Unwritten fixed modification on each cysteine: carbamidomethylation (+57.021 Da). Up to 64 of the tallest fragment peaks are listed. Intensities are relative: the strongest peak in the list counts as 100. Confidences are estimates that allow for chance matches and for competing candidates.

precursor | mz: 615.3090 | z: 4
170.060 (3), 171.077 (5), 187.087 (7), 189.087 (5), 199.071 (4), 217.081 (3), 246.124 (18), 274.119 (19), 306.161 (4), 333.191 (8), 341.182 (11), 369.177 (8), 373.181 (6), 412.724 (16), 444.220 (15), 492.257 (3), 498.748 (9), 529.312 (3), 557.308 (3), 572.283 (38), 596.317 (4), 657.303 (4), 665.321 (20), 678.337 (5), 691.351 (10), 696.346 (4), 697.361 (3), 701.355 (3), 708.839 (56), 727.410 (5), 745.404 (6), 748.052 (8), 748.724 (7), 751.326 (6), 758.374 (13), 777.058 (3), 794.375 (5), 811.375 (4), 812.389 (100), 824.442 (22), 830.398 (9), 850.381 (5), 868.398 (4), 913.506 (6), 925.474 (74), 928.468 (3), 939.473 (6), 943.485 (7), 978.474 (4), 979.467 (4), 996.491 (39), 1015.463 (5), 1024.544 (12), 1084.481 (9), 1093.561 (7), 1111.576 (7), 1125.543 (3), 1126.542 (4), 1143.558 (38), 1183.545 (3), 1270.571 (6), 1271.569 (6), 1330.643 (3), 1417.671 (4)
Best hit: ESGLARTDIVSWFGDTRYAWK, probability 99%
Mods: none; Formula: C112H164N30O33; Monoisotopic mass: 2457.2077 Da; Mass error: -0.3 ppm; Matched intensity: 80%; Species: Homo sapiens; Observed mass: 2457.207 Da; Order not fixed by the main ion series: G3-L4, A5-D8, T16-A19, W20-K21
Fragment ions:
ion	m/z
y2	333.19
y6	824.44
y6++	412.72
y7	939.47
y8	996.49
y8++	498.75
y9	1143.56
y9++	572.28
y10++	665.32
y11++	708.84
y12++	758.37
y17+++	691.35
y19+++	748.05
y20+++	777.06
b2	217.08
b8	830.40
b9	943.49
y8-H2O	978.47
y8-NH3	979.47
y9-H2O	1125.54
y9-NH3	1126.54
b2-H2O	199.07
b4-H2O	369.18
b6-H2O	596.32
b7-H2O	697.36
b8-H2O	812.39
b9-H2O	925.47
b10-H2O	1024.54
b11-H2O	1111.58
a2	189.09
internal SW-CO	246.12
internal SW	274.12
internal RTD	373.18
internal ARTD	444.22
internal TRYA	492.26

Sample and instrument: The biological material was derived from Homo sapiens. Conditions of this sample: strain: U2OS; treatment: hydroxyurea; time: 24 h; extract: His10-SUMO-2 conjugate purification (denaturing). The proteins underwent trypsin digestion. Fragmentation was carried out by HCD.